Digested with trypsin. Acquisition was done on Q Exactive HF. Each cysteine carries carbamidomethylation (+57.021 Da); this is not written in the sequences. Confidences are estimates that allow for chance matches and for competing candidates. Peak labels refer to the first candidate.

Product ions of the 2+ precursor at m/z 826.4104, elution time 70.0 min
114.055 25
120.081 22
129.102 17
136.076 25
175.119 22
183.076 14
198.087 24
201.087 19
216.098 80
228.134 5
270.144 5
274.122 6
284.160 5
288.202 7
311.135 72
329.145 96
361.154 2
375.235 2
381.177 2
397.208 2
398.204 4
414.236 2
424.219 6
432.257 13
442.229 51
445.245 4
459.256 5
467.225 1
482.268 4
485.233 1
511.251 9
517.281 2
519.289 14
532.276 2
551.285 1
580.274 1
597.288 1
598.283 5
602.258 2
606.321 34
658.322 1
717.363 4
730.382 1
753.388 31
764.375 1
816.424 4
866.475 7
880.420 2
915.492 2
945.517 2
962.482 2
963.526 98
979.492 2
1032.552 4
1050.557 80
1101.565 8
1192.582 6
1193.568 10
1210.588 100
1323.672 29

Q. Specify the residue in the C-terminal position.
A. Arginine, written R.

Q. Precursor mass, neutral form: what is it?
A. Subtract 1.00728 from the m/z and multiply the result by 2: 1650.806 Da.

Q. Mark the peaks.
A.
m/z 1210.59: y11
m/z 963.53: y9
m/z 329.15: b3
m/z 1050.56: y10
m/z 216.10: int. SQ
m/z 311.14: b3-H2O
m/z 442.23: b4
m/z 606.32: y6
m/z 753.39: y7
m/z 1323.67: y12
m/z 114.06: b1
m/z 198.09: int. SQ-H2O
m/z 175.12: y1
m/z 120.08: immonium F
m/z 201.09: b2
m/z 183.08: b2-H2O
m/z 519.29: y5
m/z 432.26: y4
m/z 1193.57: y11-NH3
m/z 866.48: y8
m/z 288.20: y2
m/z 424.22: b4-H2O
m/z 1192.58: y11-H2O
m/z 274.12: int. LC
m/z 1032.55: y10-H2O
m/z 717.36: y13-H2O++
m/z 482.27: y9++
m/z 445.25: int. SPIF
m/z 414.24: a4
m/z 375.24: y3
m/z 945.52: y9-H2O
m/z 361.15: int. LCS
m/z 602.26: b5
m/z 532.28: int. PIFSS
m/z 597.29: y11-NH3++

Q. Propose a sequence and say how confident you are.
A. {"(+42.01)-ASQLCSPIFSSGSLR": "confident, 99%"}

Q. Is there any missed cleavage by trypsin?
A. There are none.

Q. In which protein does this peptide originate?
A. Keratin 36 (KRT36, A0A452FUX2), residues 2 to 16.